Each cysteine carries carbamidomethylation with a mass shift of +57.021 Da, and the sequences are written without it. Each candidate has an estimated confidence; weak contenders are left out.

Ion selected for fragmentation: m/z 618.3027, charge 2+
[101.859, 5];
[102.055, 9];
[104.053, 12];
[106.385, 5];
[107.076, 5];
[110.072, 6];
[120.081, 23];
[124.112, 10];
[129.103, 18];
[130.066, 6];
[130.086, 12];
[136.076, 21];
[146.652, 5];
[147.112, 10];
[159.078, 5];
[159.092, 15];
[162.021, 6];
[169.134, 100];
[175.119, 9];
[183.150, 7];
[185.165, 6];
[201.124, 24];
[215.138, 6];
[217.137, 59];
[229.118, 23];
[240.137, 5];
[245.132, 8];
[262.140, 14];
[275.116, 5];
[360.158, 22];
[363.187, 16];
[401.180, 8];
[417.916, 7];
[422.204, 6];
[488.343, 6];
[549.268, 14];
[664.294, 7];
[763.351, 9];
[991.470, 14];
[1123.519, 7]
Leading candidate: LMDIVDWTDK
Estimated confidence: 0.99
Could also be: -
Modified residues: none
Monoisotopic mass: 1234.5904 Da
Explained intensity: 43%
Cleavages seen: 8 of 9
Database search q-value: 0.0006
Explained peaks: 217.137 [a2], 360.158 [b3], 129.103 [y1-H2O], 363.187 [y3], 159.092 [Imm-W], 991.470 [y8], 549.268 [y4], 262.140 [y2], 130.086 [y1-NH3], 104.053 [Imm-M], 147.112 [y1], 763.351 [y6], 245.132 [b2], 401.180 [internal-VDW], 664.294 [y5]

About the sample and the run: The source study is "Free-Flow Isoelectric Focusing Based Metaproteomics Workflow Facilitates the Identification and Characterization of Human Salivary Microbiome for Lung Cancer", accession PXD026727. Proteins were cut into peptides with trypsin. Acquired on Q Exactive Plus with HCD.